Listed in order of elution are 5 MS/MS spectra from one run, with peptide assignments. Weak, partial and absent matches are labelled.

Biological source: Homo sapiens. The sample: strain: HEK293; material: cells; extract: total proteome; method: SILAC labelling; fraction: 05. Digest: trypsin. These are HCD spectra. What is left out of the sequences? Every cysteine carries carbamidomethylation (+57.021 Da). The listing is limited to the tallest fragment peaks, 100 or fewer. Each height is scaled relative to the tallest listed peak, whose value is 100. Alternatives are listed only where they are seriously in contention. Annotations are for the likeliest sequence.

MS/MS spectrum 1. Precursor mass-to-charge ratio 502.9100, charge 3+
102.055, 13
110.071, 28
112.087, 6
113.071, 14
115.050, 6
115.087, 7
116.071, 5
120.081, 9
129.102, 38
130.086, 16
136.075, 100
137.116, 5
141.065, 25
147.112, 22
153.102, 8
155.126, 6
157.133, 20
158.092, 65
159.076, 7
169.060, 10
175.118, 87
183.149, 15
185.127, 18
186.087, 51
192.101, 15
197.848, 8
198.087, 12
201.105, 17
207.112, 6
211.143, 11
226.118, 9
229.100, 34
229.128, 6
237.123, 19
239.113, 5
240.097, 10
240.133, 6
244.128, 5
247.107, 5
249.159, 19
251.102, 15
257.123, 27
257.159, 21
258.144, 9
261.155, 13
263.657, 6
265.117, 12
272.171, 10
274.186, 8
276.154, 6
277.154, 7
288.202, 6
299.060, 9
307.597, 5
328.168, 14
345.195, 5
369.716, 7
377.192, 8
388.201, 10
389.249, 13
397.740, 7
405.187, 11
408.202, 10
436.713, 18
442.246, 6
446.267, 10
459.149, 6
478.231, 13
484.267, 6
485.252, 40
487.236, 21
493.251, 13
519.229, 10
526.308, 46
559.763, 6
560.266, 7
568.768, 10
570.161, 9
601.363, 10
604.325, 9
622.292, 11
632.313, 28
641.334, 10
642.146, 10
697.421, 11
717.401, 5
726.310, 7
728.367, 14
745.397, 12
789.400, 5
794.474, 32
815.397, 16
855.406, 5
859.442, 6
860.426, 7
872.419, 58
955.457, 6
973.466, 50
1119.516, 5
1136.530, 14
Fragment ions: 175.118 (y(1) +R), 288.202 (y(2) +I), 389.249 (y(3) +T), 526.308 (y(4) +H), 263.657 (y(4)²⁺), 641.334 (y(5) +D), 728.367 (y(6) +S), 815.397 (y(7) +S), 408.202 (y(7)²⁺), 872.419 (y(8) +G), 436.713 (y(8)²⁺), 973.466 (y(9) +T), 487.236 (y(9)²⁺), 1136.530 (y(10) +Y), 568.768 (y(10)²⁺), 186.087 (b(2) +NA), 257.123 (b(3) +A), 955.457 (y(9)-H2O), 478.231 (y(9)-H2O²⁺), 559.763 (y(10)-H2O²⁺), 169.060 (b(2)-NH3), 239.113 (b(3)-H2O), 240.097 (b(3)-NH3), 158.092 (a(2)), 229.128 (a(3)), 141.065 (int(TG-H2O)), 157.133 (int(AL-CO)), 159.076 (int(TG)), 185.127 (int(AL)), 237.123 (int(YT-CO)), 247.107 (int(YT-H2O)), 249.159 (int(LY-CO)), 265.117 (int(YT)), 277.154 (int(LY)), 110.071 (H immonium), 112.087 (R-NH3 immonium), 136.075 (Y immonium), 560.266 (y(10)-H2O²⁺ isotope)
Candidate peptides:
- NAALYTGSSDHTIR with an M+1 precursor (0.90)
Theoretical neutral mass: 1504.7270 Da
Matched intensity: 54%
From protein: Zinc finger protein 106 (ZNF106, Q9H2Y7)

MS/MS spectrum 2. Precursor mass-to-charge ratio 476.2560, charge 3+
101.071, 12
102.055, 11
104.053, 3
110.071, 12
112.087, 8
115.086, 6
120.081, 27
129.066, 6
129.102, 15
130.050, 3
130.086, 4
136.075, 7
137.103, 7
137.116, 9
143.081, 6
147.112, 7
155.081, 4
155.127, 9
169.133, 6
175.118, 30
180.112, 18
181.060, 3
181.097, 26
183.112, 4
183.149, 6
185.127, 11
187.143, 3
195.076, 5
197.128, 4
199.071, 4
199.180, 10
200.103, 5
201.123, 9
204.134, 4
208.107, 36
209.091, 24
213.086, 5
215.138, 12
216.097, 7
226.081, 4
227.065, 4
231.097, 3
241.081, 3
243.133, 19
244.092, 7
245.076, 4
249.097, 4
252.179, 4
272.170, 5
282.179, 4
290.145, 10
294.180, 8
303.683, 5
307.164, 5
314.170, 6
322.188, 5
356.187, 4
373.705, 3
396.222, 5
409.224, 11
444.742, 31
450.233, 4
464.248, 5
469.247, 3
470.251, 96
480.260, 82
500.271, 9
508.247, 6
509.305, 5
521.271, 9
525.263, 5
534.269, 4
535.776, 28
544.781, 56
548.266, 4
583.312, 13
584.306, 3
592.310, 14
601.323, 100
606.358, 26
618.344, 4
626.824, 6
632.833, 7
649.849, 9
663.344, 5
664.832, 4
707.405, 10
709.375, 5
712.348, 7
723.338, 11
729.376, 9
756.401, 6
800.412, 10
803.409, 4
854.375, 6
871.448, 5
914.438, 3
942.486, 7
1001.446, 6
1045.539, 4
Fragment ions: 175.118 (y(1) +R), 618.344 (y(4) +TWR), 373.705 (y(5)²⁺ +Q), 409.224 (y(6)²⁺ +A), 444.742 (y(7)²⁺ +A), 480.260 (y(8)²⁺ +A), 544.781 (y(9)²⁺ +E), 601.323 (y(10)²⁺ +L), 649.849 (y(11)²⁺ +P), 626.824 (b(11)²⁺), 500.271 (y(3)-NH3), 729.376 (y(5)-NH3), 800.412 (y(6)-NH3), 871.448 (y(7)-NH3), 942.486 (y(8)-NH3), 535.776 (y(9)-H2O²⁺), 208.107 (b(2)-H2O), 209.091 (b(2)-NH3), 450.233 (b(4)-H2O), 521.271 (b(5)-H2O), 592.310 (b(6)-H2O), 663.344 (b(7)-H2O), 101.071 (a(1)), 470.251 (p-H2O³⁺), 115.086 (int(AA-CO)), 143.081 (int(AA)), 200.103 (int(AQ)), 215.138 (int(LE-CO)), 243.133 (int(LE)), 314.170 (int(LEA)), 102.055 (E immonium), 112.087 (R-NH3 immonium)
Candidate peptides:
- QPLEAAAQTWRR (0.99)
Theoretical neutral mass: 1425.7477 Da
Matched intensity: 59%
From protein: General transcription factor 3C polypeptide 5 (GTF3C5, Q9Y5Q8)

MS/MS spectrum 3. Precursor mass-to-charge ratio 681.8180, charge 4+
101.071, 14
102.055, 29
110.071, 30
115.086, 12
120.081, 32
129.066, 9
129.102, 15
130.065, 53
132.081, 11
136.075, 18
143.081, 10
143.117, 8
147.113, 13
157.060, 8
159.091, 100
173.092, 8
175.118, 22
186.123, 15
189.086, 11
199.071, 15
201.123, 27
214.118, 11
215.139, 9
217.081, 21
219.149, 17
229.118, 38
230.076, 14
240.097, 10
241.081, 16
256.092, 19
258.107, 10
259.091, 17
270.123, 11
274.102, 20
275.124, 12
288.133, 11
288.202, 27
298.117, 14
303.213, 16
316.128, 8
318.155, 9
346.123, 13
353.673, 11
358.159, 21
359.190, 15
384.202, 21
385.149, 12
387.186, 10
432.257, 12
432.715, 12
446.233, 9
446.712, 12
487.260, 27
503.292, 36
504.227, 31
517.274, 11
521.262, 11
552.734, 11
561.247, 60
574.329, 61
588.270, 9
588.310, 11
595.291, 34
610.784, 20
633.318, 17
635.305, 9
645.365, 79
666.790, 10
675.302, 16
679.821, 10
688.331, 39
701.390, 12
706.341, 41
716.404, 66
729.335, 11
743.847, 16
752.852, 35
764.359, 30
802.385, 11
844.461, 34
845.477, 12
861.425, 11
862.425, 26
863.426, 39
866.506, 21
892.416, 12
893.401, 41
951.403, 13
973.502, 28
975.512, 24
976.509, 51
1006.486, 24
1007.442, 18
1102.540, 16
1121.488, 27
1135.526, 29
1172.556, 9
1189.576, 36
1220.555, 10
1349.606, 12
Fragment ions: 147.113 (y(1) +K), 303.213 (y(2) +R), 432.257 (y(3) +E), 503.292 (y(4) +A), 574.329 (y(5) +A), 645.365 (y(6) +A), 716.404 (y(7) +A), 844.461 (y(8) +Q), 973.502 (y(9) +E), 487.260 (y(9)²⁺), 1102.540 (y(10) +E), 1189.576 (y(11) +S), 595.291 (y(11)²⁺), 688.331 (y(12)²⁺ +W), 752.852 (y(13)²⁺ +E), 802.385 (y(14)²⁺ +V), 384.202 (b(3) +VFH), 521.262 (b(4) +H), 635.305 (b(5) +N), 318.155 (b(5)²⁺), 706.341 (b(6) +A), 353.673 (b(6)²⁺), 892.416 (b(7) +W), 446.712 (b(7)²⁺), 1007.442 (b(8) +D), 504.227 (b(8)²⁺), 1121.488 (b(9) +N), 561.247 (b(9)²⁺), 1220.555 (b(10) +V), 610.784 (b(10)²⁺), 1349.606 (b(11) +E), 675.302 (b(11)²⁺), 129.102 (y(1)-H2O), 1172.556 (y(11)-NH3), 679.821 (y(12)-NH3²⁺), 743.847 (y(13)-H2O²⁺), 552.734 (b(9)-NH3²⁺), 666.790 (b(11)-NH3²⁺), 219.149 (a(2)), 115.086 (int(AA-CO)), 143.081 (int(AA)), 186.123 (int(NV-CO)), 189.086 (int(SE-CO)), 199.071 (int(SE-H2O)), 201.123 (int(VE-CO)), 214.118 (int(NV)), 217.081 (int(SE)), 229.118 (int(VE)), 230.076 (int(DN)), 240.097 (int(EQ-H2O)), 241.081 (int(EE-H2O)), 258.107 (int(EQ)), 259.091 (int(EE)), 275.124 (int(HH)), 288.133 (int(EW-CO)), 298.117 (int(EW-H2O)), 316.128 (int(EW)), 346.123 (int(SEE)), 101.071 (Q immonium), 102.055 (E immonium), 110.071 (H immonium), 120.081 (F immonium), 159.091 (W immonium)
Candidate peptides:
- VFHHNAWDNVEWSEEQAAAAERK (0.99)
Theoretical neutral mass: 2723.2477 Da
Matched intensity: 67%

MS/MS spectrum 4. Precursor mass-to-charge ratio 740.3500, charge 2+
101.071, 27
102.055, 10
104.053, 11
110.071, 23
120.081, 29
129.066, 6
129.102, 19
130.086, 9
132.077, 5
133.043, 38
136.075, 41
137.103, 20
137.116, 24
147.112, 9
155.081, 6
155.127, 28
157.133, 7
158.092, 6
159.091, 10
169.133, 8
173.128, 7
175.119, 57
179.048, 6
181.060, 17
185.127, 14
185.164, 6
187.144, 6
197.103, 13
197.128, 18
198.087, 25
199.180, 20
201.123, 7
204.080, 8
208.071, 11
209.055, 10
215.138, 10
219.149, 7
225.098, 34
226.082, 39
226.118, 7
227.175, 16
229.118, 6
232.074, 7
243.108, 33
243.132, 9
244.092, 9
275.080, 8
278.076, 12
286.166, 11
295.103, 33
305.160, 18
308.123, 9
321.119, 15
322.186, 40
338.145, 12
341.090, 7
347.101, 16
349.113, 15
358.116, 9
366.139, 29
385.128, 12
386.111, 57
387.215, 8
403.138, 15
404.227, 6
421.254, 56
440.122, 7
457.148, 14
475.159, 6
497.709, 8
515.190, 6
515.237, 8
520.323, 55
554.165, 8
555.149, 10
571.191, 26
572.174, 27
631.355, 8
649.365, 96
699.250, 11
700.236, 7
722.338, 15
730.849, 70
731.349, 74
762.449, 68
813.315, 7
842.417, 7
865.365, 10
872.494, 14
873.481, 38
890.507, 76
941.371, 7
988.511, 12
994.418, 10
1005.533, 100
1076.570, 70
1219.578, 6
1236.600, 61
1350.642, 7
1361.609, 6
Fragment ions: 175.119 (y(1) +R), 322.186 (y(2) +F), 421.254 (y(3) +V), 520.323 (y(4) +V), 649.365 (y(5) +E), 762.449 (y(6) +I), 890.507 (y(7) +Q), 1005.533 (y(8) +D), 1076.570 (y(9) +A), 1236.600 (y(10) +C), 1350.642 (y(11) +N), 243.108 (b(2) +QN), 403.138 (b(3) +C), 158.092 (y(1)-NH3), 305.160 (y(2)-NH3), 404.227 (y(3)-NH3), 631.355 (y(5)-H2O), 872.494 (y(7)-H2O), 873.481 (y(7)-NH3), 988.511 (y(8)-NH3), 1219.578 (y(10)-NH3), 225.098 (b(2)-H2O), 226.082 (b(2)-NH3), 385.128 (b(3)-H2O), 386.111 (b(3)-NH3), 457.148 (b(4)-NH3), 571.191 (b(5)-H2O), 572.174 (b(5)-NH3), 699.250 (b(6)-H2O), 700.236 (b(6)-NH3), 813.315 (b(7)-NH3), 941.371 (b(8)-H2O), 101.071 (a(1)), 730.849 (p-H2O²⁺), 201.123 (int(EV-CO)), 204.080 (int(CA-CO)), 215.138 (int(IE-CO)), 229.118 (int(EV)), 232.074 (int(CA)), 243.132 (int(IE)), 244.092 (int(DQ)), 275.080 (int(NC)), 347.101 (int(CAD)), 475.159 (int(CADQ)), 102.055 (E immonium), 120.081 (F immonium), 133.043 (C(cam) immonium), 731.349 (p-H2O²⁺ isotope)
Candidate peptides:
- QNCADQIEVVFR with an M+1 precursor (0.90)
Theoretical neutral mass: 1477.6984 Da
Matched intensity: 68%
From protein: Large ribosomal subunit protein mL65 (MRPS30, Q9NP92)

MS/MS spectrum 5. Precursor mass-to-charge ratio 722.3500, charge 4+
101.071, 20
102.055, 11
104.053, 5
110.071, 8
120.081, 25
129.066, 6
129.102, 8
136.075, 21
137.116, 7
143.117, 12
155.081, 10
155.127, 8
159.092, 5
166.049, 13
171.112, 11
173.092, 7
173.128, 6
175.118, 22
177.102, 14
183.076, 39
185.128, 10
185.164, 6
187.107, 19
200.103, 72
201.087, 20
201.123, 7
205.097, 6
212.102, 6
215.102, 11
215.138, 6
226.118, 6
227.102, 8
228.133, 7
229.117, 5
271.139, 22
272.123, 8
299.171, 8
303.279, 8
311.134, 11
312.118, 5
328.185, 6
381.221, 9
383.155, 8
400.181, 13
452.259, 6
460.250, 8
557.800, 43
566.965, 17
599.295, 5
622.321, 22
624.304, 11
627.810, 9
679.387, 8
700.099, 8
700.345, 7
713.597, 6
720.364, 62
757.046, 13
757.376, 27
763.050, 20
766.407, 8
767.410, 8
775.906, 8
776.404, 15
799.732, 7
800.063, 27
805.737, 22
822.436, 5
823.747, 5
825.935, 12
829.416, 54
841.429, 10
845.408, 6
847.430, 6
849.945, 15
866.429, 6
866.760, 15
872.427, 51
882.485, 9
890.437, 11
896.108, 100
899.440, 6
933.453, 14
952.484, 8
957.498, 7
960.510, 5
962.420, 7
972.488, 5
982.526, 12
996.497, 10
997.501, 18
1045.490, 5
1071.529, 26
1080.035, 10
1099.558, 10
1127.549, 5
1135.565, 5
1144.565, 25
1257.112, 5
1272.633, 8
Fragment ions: 175.118 (y(1) +R), 460.250 (y(4) +VGE), 845.408 (y(8)), 557.800 (y(10)²⁺ +LR), 622.321 (y(11)²⁺ +E), 849.945 (y(15)²⁺), 566.965 (y(15)³⁺), 1080.035 (y(19)²⁺), 720.364 (y(19)³⁺), 1144.565 (y(20)²⁺ +Q(deam)), 200.103 (b(2) +AQ), 271.139 (b(3) +A), 400.181 (b(4) +E), 700.345 (b(19)³⁺), 841.429 (y(15)-NH3²⁺), 972.488 (y(17)-NH3²⁺), 1071.529 (y(19)-NH3²⁺), 1135.565 (y(20)-H2O²⁺), 183.076 (b(2)-NH3), 383.155 (b(4)-NH3), 272.123 (int(AEA)), 101.071 (Q immonium), 102.055 (E immonium), 120.081 (F immonium)
Candidate peptides:
- AQAEAQQ(deam)PTFDALRDELRGAQEVGER (0.80)
- AQAEAQ(deam)QPTFDALRDELRGAQEVGER (0.05)
From protein: Plectin (PLEC, Q15149)